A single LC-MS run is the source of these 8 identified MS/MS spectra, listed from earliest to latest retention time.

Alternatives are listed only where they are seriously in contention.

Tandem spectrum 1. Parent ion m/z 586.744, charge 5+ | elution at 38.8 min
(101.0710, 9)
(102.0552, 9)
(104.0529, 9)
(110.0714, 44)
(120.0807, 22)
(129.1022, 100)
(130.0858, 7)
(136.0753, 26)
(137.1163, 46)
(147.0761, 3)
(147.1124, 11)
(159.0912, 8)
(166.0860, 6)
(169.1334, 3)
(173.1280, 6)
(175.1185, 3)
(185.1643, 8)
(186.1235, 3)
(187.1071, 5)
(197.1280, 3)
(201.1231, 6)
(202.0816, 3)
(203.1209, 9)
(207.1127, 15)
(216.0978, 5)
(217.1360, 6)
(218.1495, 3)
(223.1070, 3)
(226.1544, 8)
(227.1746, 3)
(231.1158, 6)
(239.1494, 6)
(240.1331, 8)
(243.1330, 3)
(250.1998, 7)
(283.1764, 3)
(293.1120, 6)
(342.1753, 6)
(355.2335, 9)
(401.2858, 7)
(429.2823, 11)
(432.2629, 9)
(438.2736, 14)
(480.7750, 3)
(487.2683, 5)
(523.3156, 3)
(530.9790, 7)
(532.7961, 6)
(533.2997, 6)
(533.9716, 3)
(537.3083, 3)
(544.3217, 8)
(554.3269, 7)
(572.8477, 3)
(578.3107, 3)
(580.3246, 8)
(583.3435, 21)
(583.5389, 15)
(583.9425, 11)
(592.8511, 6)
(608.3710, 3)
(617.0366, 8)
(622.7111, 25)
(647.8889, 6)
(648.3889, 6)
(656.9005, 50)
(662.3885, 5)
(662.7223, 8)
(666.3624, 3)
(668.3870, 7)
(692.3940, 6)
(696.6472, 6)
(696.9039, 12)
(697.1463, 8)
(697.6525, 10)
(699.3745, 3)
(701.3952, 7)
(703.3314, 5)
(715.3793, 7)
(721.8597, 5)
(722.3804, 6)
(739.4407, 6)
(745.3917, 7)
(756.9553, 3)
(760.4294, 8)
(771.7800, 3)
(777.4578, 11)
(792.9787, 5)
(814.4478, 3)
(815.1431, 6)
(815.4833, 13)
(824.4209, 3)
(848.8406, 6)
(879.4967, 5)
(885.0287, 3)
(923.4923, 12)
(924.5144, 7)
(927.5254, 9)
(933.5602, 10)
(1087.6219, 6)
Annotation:
Imm-Q	101.07
Imm-E	102.06
Imm-M	104.05
Imm-H	110.07
b2-H2O++	120.08
y1-H2O	129.10
y1-NH3	130.09
y1	147.11
y2-NH3	201.12
y2	218.15
b2-H2O	239.15
b2-NH3	240.13
internal PGK	283.18
y7++	429.28
y11+++	438.27
b4	487.27
b9++	532.80
b9++ iso1	533.30
y9++	544.32
internal PGKATV	554.33
precursor-NH3^5	583.34
precursor-NH3^5 iso1	583.54
y10++	608.37
y17+++	622.71
y11-H2O++	647.89
y11-NH3++	648.39
y11++	656.90
y18+++	668.39
b6	715.38
y13++	756.96
y21+++	777.46
b7	814.45
y22+++	815.14
y22+++ iso1	815.48
y16++	885.03
b8	927.53
y17++	933.56
Possible identities:
* KQMVIDVLHPGKATVPKTEIREKLAK 0.99
Mods: none | Share of listed intensity explained: 53% | Taxon: Homo sapiens

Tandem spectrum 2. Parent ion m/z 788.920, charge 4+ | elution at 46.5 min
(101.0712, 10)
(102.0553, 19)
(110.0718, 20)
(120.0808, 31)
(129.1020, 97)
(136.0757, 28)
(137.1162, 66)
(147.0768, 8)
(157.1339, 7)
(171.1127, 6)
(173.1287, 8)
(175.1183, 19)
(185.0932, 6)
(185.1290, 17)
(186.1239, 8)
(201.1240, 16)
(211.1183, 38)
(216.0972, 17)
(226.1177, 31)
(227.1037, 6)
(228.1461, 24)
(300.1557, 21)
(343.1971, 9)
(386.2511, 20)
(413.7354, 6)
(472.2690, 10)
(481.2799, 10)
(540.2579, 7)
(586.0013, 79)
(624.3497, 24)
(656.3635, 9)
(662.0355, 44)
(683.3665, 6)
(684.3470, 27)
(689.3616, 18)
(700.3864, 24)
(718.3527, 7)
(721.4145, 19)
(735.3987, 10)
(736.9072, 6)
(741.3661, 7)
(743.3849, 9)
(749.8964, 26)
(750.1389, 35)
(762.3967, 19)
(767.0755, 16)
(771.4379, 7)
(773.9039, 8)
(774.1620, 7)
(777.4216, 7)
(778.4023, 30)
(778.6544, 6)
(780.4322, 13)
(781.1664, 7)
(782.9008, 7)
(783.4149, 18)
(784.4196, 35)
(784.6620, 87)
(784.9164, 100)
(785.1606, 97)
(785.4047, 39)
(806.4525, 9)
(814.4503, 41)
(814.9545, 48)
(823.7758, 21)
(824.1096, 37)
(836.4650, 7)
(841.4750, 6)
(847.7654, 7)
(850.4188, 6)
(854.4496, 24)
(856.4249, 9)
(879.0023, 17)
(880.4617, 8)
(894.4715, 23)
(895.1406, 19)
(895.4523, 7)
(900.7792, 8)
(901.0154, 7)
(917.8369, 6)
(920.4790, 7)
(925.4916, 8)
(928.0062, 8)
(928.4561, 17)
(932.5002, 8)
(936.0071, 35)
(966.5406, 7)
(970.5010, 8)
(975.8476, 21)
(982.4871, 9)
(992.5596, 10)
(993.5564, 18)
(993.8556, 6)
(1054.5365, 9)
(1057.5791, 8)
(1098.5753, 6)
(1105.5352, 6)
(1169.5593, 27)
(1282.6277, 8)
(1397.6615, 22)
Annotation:
Imm-Q	101.07
Imm-E	102.06
Imm-F	120.08
internal LA-CO	157.13
internal GL	171.11
y1	175.12
internal LA	185.13
internal KG	186.12
b2-NH3	211.12
b2	228.15
y6++	386.25
b4	472.27
y12+++	481.28
y15+++	586.00
y16+++	624.35
y17+++	662.04
b6	684.35
y18+++	700.39
y12++	721.41
b7	741.37
y19+++	743.38
y20+++	767.08
y13-NH3++	777.42
b15-H2O++	782.90
precursor-H2O++++	784.42
precursor-NH3++++	784.66
precursor-NH3++++ iso1	784.92
precursor-NH3++++ iso2	785.16
precursor-NH3++++ iso3	785.40
y14++	814.45
y14++ iso1	814.95
y22+++	823.78
y22+++ iso1	824.11
b8	854.45
b16++	856.42
y24+++	894.47
b9	925.49
y16++	936.01
y26+++	975.85
y17++	992.56
b10	1054.54
b11	1169.56
b12	1282.63
b13	1397.66
Possible identities:
* ARPFPDGLAEDIDKGEVSARQELKQRAR 0.99
Mods: none | Share of listed intensity explained: 60% | Taxon: Homo sapiens

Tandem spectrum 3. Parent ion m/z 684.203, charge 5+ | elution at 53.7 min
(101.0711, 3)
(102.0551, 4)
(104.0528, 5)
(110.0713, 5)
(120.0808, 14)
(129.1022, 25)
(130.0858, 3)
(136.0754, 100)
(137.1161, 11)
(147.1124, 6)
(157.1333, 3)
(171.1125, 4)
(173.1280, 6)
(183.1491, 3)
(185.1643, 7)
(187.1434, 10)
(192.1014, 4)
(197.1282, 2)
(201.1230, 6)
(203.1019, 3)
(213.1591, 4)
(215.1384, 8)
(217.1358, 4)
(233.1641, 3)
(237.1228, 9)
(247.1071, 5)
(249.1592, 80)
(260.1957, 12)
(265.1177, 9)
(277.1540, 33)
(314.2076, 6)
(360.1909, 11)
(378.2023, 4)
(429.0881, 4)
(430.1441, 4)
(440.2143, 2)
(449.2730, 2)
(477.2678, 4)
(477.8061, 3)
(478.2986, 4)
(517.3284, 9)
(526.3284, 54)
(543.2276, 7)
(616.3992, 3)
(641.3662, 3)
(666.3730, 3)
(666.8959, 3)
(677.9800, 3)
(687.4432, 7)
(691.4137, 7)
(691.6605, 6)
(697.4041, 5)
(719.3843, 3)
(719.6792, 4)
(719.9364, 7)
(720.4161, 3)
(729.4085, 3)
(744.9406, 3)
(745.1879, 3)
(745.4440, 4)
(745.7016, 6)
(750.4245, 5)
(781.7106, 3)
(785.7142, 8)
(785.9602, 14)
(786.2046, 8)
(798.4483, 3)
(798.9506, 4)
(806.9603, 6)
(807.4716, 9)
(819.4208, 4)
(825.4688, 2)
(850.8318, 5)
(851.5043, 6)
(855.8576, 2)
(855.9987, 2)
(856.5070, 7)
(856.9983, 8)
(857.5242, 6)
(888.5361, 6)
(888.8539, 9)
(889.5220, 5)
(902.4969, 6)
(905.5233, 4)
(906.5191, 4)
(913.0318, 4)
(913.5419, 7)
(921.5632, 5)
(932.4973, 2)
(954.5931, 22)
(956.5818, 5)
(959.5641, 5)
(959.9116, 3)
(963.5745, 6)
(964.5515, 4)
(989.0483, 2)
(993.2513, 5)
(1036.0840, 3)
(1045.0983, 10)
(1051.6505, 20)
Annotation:
Imm-Q	101.07
Imm-E	102.06
y1-H2O	129.10
y1-NH3	130.09
Imm-Y	136.08
y1	147.11
internal GL	171.11
internal SL-CO	173.13
internal LV-CO	185.16
internal TL-CO	187.14
internal TL-H2O	197.13
internal SL	201.12
internal LV	213.16
internal TL	215.14
internal YT-CO	237.12
internal YT-H2O	247.11
a2	249.16
y2	260.20
internal YT	265.12
b2	277.15
internal TLV	314.21
internal LYT-H2O	360.19
internal LYT	378.20
b3	440.21
internal YTLV	477.27
y9++	477.81
y4	517.33
y10++	526.33
y5	616.40
y6	687.44
y14-H2O++	745.44
y23+++	850.83
y24+++	888.54
y25+++	921.56
y9	954.59
y10	1051.65
Possible identities:
* YLYTLVITDKEKAEKLKQSLPPGLAVKELK with an M+1 precursor 0.90
Mods: none | Share of listed intensity explained: 61% | Taxon: Homo sapiens

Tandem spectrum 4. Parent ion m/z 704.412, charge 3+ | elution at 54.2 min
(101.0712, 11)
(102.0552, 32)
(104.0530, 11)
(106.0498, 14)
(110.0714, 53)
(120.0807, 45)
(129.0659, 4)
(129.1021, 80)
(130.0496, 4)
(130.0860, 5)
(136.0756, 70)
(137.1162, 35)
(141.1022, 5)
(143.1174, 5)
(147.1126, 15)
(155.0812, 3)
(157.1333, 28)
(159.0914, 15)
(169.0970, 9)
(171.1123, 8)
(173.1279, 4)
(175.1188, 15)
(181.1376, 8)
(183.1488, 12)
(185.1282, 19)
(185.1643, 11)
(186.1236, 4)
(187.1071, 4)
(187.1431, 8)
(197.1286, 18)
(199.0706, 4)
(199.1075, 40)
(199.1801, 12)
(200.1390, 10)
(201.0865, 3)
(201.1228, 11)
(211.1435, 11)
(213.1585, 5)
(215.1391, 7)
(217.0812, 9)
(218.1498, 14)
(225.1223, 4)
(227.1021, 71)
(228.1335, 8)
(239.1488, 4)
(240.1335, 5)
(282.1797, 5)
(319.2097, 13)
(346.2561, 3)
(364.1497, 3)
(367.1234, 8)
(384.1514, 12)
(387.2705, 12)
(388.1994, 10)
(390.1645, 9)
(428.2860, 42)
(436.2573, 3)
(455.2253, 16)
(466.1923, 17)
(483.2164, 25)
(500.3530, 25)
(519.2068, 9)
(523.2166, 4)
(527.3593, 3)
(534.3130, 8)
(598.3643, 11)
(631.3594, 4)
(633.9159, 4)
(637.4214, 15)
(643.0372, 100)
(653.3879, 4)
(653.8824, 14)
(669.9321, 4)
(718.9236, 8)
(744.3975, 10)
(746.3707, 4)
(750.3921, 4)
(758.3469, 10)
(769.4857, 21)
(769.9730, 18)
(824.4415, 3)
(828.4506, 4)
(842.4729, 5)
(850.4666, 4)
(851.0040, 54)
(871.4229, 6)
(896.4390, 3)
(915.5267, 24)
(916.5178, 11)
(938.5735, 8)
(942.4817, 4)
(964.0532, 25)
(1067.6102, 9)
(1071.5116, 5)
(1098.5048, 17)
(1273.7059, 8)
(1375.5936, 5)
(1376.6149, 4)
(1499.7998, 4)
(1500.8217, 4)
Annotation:
Imm-E	102.06
y1-H2O	129.10
y1-NH3	130.09
Imm-Y	136.08
y1	147.11
a2	157.13
b2	185.13
y2-H2O	200.14
y2-NH3	201.12
y2	218.15
b3	282.18
internal YEA	364.15
internal PEY	390.16
y4	428.29
internal PEYE	519.21
y5	527.36
y12++	633.92
y18+++	643.04
b16++	842.47
y16++	851.00
y17++	915.53
y18++	964.05
Possible identities:
* LAPEYEAAATRLKGIVPLAK 0.90
Mods: none | Share of listed intensity explained: 40% | Taxon: Homo sapiens

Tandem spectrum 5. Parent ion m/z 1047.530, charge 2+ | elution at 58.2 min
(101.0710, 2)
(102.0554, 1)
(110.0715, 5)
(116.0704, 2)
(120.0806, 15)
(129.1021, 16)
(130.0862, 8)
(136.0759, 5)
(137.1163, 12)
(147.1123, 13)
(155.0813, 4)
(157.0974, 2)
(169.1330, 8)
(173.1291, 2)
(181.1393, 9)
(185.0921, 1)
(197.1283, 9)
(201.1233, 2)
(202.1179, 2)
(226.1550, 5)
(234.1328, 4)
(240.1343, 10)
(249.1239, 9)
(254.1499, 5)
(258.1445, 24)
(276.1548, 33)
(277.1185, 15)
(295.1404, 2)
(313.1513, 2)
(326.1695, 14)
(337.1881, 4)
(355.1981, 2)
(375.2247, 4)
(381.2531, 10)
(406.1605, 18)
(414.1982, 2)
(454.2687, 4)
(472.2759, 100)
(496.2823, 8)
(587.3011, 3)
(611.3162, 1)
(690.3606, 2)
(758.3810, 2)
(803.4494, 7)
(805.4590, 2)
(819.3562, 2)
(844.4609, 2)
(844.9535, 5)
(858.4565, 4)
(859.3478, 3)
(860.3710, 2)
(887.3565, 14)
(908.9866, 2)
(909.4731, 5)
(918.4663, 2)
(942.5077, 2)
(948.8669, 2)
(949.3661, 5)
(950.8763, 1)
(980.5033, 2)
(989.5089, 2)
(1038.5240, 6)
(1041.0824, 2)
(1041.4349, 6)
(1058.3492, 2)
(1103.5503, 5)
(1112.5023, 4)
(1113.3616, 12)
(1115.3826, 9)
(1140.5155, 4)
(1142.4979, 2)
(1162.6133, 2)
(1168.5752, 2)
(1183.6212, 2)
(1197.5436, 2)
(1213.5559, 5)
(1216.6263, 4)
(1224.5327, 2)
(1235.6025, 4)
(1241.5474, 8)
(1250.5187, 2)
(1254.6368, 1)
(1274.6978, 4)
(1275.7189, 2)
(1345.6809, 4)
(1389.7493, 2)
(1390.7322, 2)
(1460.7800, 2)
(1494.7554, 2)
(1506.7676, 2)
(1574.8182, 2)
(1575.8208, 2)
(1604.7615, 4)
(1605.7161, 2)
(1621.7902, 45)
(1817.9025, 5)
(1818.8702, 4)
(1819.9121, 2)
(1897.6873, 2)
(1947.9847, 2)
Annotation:
Imm-E	102.06
Imm-F	120.08
y1-H2O	129.10
y1-NH3	130.09
y1	147.11
internal PV-CO	169.13
internal PV	197.13
a2	249.12
y2-H2O	258.14
y2	276.15
b2	277.12
internal LDP	326.17
y3	375.22
b3	406.16
internal LNAD	414.20
y4-H2O	454.27
y4	472.28
y5	587.30
b7	819.36
y15++	844.46
y8	858.46
y16++	908.99
b16++	909.47
precursor-NH3++	1038.52
b10	1235.60
y11	1274.70
y12	1389.75
y13	1460.78
b13	1506.77
y14	1574.82
y14 iso1	1575.82
b14-NH3	1604.76
b14	1621.79
b16	1817.90
Possible identities:
* FEELNADLFRGTLDPVEK with an M+1 precursor 0.90
Mods: none | Share of listed intensity explained: 61% | Taxon: Homo sapiens

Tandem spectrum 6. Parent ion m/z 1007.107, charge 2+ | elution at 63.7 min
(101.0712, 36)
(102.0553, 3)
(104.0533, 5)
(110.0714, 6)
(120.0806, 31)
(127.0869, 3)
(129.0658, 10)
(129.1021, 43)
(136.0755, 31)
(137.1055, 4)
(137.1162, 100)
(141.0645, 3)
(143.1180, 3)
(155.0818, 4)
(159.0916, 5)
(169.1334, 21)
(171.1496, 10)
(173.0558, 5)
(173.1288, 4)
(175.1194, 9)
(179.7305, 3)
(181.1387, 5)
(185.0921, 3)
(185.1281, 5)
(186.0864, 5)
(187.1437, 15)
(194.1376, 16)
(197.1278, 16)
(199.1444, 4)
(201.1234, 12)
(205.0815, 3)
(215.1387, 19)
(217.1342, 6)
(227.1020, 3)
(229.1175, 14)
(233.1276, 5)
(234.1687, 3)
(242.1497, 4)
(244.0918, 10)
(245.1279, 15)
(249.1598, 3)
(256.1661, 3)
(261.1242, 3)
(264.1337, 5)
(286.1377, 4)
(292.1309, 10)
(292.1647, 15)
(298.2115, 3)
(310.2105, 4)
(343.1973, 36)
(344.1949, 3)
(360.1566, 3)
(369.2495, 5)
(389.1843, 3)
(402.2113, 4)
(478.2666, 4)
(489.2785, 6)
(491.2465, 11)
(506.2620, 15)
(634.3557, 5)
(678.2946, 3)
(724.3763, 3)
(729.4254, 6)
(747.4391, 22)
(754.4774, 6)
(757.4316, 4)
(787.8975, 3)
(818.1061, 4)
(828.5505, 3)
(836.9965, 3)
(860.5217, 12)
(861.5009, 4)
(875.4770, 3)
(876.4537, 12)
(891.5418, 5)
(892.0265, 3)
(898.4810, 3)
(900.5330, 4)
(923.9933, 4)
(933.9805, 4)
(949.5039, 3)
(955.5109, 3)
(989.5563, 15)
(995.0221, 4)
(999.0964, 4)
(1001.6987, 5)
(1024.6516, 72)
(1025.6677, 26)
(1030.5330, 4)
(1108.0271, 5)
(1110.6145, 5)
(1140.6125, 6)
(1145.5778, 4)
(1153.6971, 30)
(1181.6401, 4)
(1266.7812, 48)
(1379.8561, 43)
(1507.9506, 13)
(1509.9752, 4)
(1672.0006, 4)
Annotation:
Imm-Q	101.07
Imm-E	102.06
Imm-Y	136.08
y1	175.12
a2	187.14
b2-H2O	197.13
b2	215.14
internal PVL	310.21
b3	343.20
a4	478.27
y4	489.28
b4	506.26
b5	634.36
b6-H2O	729.43
b6	747.44
y13++	754.48
b7	860.52
y15-NH3++	891.54
b8	989.56
y9	1024.65
y10	1153.70
y11	1266.78
y12	1379.86
y13	1507.95
Possible identities:
* TLQYKLLEPVLLLGKER 0.99
Mods: none | Share of listed intensity explained: 44% | Taxon: Homo sapiens

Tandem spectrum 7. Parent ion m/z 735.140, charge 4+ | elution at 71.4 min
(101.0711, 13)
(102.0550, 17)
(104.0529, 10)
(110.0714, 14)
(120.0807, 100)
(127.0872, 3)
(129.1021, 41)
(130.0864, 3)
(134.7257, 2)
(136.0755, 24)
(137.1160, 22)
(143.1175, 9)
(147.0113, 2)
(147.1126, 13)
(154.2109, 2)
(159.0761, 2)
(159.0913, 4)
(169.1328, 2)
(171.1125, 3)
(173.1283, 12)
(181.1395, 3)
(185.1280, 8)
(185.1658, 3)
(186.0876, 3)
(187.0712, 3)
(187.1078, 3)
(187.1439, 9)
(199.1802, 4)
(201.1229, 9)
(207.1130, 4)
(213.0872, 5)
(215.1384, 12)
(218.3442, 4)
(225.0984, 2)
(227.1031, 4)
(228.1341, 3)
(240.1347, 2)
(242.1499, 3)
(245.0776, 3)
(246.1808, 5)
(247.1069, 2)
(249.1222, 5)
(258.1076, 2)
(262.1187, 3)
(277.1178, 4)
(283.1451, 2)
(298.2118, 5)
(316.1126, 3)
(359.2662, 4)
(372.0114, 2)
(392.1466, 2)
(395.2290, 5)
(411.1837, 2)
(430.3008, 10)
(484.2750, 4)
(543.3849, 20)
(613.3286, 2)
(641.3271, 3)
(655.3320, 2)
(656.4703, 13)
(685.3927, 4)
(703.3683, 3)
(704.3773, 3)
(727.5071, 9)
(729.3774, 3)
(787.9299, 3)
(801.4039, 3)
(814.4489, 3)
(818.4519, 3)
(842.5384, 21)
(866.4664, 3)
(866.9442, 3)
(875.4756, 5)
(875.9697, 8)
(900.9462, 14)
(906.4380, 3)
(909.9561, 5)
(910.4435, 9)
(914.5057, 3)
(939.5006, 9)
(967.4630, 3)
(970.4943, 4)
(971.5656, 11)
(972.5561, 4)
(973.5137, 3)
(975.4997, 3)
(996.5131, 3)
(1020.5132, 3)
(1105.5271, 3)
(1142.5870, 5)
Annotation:
Imm-Q	101.07
Imm-E	102.06
Imm-F	120.08
y1-H2O	129.10
y1-NH3	130.09
y1	147.11
internal DA-CO	159.08
a2	173.13
internal AL	185.13
internal DA	187.07
b2	201.12
internal ED	245.08
y2	246.18
internal FE-CO	249.12
internal EQ	258.11
internal FE	277.12
internal ALL	298.21
internal EDA	316.11
y3	359.27
internal FED	392.15
y4	430.30
y5	543.38
y6	656.47
b6	685.39
y7	727.51
y8	842.54
b17-H2O++	900.95
b17++	909.96
y9	971.57
b20++	1105.53
Possible identities:
* ISQKDIEQSIKSETSGSFEDALLAIVK with an M+1 precursor 0.90
Mods: none | Share of listed intensity explained: 56% | Taxon: Homo sapiens

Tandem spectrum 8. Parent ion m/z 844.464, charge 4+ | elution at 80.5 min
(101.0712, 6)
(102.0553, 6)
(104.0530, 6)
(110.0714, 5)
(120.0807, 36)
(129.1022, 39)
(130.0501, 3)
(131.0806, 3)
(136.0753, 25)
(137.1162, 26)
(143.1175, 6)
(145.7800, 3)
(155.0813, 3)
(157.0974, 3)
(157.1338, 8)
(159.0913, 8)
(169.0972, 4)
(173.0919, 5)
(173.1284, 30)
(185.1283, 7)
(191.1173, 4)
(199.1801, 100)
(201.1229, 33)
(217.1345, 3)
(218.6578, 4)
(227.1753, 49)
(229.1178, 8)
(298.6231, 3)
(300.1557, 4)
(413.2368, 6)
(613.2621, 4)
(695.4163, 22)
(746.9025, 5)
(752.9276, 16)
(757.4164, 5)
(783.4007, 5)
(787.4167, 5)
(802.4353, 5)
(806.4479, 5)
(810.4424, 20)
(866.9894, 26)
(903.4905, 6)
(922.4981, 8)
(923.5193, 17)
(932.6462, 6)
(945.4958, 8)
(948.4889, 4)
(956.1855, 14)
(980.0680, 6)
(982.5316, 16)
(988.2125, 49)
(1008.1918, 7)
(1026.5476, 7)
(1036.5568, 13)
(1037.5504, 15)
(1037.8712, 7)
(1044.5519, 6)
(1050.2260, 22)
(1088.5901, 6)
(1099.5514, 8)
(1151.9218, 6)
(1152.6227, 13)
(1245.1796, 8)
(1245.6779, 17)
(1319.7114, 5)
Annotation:
Imm-E	102.06
Imm-F	120.08
y1-H2O	129.10
internal LA-CO	157.13
internal SL-CO	173.13
internal LA	185.13
a2	199.18
internal SL	201.12
b2	227.18
internal DL	229.12
internal LAD	300.16
b4	413.24
y12++	695.42
y13++	752.93
y14++	810.44
y15++	866.99
y16++	923.52
y17++	980.07
y27+++	988.21
y28+++	1026.55
y29+++	1050.23
y20++	1152.62
y22++	1245.18
y22++ iso1	1245.68
Possible identities:
* LLADPTGAFGKETDLLLDDSLVSIFGNRRLK 0.90
Mods: none | Share of listed intensity explained: 66% | Taxon: Homo sapiens

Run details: Sample organism: Homo sapiens. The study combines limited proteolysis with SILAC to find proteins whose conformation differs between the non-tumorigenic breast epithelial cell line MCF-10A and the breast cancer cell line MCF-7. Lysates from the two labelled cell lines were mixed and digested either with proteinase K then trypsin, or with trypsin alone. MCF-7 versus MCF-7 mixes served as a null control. SILAC-labelled cell lysates mixed, limited proteolysis with proteinase K followed by trypsin (double digestion) or trypsin only (single digestion); bottom-up LC-MS/MS on a Q Exactive, three technical injections per biological replicate. The sample: material: cell lysate; method: SILAC, Q Exactive; silac pair: MCF-10A vs MCF-7. The digestion used trypsin. Fragmented using HCD.